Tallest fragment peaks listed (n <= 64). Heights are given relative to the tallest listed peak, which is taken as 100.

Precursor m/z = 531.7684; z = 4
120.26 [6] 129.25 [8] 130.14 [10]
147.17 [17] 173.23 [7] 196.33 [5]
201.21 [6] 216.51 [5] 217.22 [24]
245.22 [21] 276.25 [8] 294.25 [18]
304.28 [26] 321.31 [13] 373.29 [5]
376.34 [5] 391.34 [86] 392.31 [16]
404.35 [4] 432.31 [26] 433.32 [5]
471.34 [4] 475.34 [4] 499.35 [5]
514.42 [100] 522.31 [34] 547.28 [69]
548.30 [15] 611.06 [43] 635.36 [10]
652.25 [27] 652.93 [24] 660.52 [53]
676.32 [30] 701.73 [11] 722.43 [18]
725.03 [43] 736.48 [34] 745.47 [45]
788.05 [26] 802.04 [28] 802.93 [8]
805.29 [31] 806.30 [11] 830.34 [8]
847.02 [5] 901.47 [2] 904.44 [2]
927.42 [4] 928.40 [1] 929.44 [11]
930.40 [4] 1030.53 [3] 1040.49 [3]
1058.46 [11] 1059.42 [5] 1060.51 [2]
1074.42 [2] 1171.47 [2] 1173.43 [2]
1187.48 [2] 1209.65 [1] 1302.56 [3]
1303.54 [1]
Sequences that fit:
1. RFQDEEVQRDVSIMPFK (99%)
Mods: none
Chemical formula: C93H146N26O29S
Calculated monoisotopic mass: 2123.0470 Da
Explained intensity: 69%
Cleavages seen: 13 of 16
Neutral mass: 2123.044 Da
Labelled peaks: imm(F) at 120.26 | a1 or y1-H2O at 129.25 | y1-NH3 at 130.14 | y1 at 147.17 | y3++ at 196.33 | y2 at 294.25 | b2 at 304.28 | y3-H2O at 373.29 | y3 at 391.34 | y3 iso1 at 392.31 | a3 at 404.35 | b3 at 432.31 | b3 iso1 at 433.32 | y4 at 522.31 | b4 at 547.28 | b4 iso1 at 548.30 | y10++ at 611.06 | y5 at 635.36 | b10++ at 652.25 | y11++ at 660.52 | b5 at 676.32 | b11++ at 701.73 | y6 at 722.43 | y12++ at 725.03 | b12-H2O++ at 736.48 | b12++ at 745.47 | b13++ at 802.04 | b6 at 805.29 | b6 iso1 at 806.30 | y14++ at 847.02 | b7 at 904.44

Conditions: Protease: trypsin. The instrument in this experiment was Orbitrap Fusion; ions were fragmented by HCD. MS2 resolution: low (0.5 m/z tolerance).